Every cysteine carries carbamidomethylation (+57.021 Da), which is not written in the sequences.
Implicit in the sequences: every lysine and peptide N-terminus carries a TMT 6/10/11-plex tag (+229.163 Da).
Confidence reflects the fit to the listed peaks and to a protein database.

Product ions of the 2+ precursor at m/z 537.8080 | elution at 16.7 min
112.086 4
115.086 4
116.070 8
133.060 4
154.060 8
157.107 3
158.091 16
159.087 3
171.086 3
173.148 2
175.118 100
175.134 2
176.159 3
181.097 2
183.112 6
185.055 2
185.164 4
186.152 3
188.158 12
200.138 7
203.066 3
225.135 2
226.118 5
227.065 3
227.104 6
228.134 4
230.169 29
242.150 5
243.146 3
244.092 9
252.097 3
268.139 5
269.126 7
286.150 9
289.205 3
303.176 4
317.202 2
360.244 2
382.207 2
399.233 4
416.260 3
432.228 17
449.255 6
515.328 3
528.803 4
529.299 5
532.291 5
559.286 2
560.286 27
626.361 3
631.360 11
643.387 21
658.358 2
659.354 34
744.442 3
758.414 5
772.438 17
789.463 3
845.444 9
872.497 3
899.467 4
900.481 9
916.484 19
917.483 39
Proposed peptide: SDQVLQR
Probability: 99%
Alternatives: none found
Elemental formula: C42[13C]4H80N13[15N]O15; Theoretical neutral mass: 1073.6032 Da; Mass error: -1.6 ppm; Share of listed intensity explained: 63%; Bonds covered: 6 of 6; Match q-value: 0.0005; Observed mass: 1073.601 Da; Order taken from the database: none
Peak assignments: Imm-R-NH3 (112.086), y(1)-H2O (157.107), y(1)-NH3 (158.091), y(1) (175.118), int QV-CO (200.138), int QV (228.134), whole tag (230.169), int LQ (242.150), int DQ (244.092), y(2)-NH3 (286.150), a(1) (289.205), y(2) (303.176), b(1) (317.202), y(3)-NH3 (399.233), y(3) (416.260), b(2) (432.228), y(4) (515.328), precursor-H2O++ (528.803), precursor-NH3++ (529.299), a(3) (532.291), b(3) (560.286), y(5)-NH3 (626.361), a(4) (631.360), y(5) (643.387), b(4) (659.354), a(5) (744.442), y(6) (758.414), b(5) (772.438)

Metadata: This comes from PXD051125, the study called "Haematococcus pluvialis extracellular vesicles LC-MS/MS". Digestion enzyme: trypsin.